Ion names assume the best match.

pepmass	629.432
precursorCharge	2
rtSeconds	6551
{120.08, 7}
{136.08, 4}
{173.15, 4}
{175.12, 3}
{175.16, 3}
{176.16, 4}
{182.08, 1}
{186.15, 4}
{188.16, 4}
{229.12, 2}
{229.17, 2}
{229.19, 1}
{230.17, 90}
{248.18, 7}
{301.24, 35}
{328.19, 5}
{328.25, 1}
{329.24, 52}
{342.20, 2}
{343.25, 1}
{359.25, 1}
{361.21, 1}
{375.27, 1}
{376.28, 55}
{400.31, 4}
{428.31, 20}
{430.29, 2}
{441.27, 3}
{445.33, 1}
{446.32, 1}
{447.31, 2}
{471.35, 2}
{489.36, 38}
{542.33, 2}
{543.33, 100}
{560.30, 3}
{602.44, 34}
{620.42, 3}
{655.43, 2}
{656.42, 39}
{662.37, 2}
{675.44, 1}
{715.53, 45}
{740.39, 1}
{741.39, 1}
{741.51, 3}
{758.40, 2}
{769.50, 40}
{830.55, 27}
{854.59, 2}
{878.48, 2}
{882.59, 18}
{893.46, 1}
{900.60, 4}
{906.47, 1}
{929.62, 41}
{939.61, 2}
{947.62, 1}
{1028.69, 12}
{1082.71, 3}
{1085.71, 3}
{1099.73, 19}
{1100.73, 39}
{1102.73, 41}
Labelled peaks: b3+ at 543.33, tag ion at 230.17, y1+ at 376.28, b1+ at 329.24, y4+ at 715.53, y6+ at 929.62, b5+ at 769.50, b4+ at 656.42, y2+ at 489.36, a1+ at 301.24, y3+ at 602.44, y5+ at 830.55, b2+ at 428.31, b6+ at 882.59, int(VDI) at 328.19, a2+ at 400.31, precursor-H2O++ at 620.42, a5+ at 741.51, int(VDIL) at 441.27, y2-H2O+ at 471.35, a6+ at 854.59, int(DI) at 229.12, int(DIL) at 342.20, y1-NH3+ at 359.25
Best match: [TMT6plex]-VVDILIK[TMT6plex] - fair; or [TMT6plex]-VVDILLK[TMT6plex] - speculative
Precursor neutral mass: 1256.849 Da

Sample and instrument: Sample origin: Drosophila melanogaster. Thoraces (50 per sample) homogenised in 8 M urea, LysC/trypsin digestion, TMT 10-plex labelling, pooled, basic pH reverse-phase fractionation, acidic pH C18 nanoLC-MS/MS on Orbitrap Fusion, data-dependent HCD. Protease: trypsin. Instrument used: Orbitrap Fusion. Fragmentation used: HCD.